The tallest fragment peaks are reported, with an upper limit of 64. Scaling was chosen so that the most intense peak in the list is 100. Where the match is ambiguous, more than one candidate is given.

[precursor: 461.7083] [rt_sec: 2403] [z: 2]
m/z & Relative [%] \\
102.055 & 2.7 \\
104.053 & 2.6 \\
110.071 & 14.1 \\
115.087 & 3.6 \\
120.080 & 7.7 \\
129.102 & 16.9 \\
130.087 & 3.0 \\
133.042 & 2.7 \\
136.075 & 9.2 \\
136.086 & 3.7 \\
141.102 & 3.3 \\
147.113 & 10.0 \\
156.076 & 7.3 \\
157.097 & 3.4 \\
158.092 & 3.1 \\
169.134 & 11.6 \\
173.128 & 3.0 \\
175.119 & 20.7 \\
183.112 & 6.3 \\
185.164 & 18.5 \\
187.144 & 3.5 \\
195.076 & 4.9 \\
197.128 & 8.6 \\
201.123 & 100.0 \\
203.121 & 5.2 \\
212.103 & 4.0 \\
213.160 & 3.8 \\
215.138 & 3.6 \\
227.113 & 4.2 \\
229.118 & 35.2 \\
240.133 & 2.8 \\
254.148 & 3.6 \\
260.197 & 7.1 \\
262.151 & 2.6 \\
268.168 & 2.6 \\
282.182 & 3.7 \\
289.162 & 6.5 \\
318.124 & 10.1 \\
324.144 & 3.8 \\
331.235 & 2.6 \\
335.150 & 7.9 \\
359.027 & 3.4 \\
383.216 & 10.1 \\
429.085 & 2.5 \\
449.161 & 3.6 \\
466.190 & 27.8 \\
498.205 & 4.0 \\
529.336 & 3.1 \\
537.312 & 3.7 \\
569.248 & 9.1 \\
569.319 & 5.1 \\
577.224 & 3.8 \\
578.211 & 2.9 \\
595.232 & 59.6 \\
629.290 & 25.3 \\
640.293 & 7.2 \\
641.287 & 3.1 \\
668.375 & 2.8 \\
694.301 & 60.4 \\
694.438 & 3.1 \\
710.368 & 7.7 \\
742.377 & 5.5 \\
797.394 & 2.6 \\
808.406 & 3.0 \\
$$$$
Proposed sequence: DLVEMC[+57.0215]R (confidence 0.99)
Precursor error: -3.0 ppm | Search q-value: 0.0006 | Protein's organism: Homo sapiens | Observed mass: 921.402 Da
Annotation: Imm-E at 102.06; Imm-M at 104.05; Imm-C(cam) at 133.04; y1-NH3 at 158.09; y1 at 175.12; internal LV-CO at 185.16; a2 at 201.12; internal LV at 213.16; b2 at 229.12; y2-NH3 at 318.12; y2 at 335.15; y3-NH3 at 449.16; y3 at 466.19; y4-H2O at 577.22; y4-NH3 at 578.21; y4 at 595.23; y5 at 694.30

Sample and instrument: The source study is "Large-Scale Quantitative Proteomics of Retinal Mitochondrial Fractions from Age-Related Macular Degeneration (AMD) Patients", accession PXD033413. Sampled organism(s): Homo sapiens. The sample: material: retinal pigment epithelium, organelle-enriched fraction; clinical group: early AMD (Minnesota Grading System stage 2). Proteins were subjected to digestion with trypsin. The instrument was Orbitrap Fusion Lumos.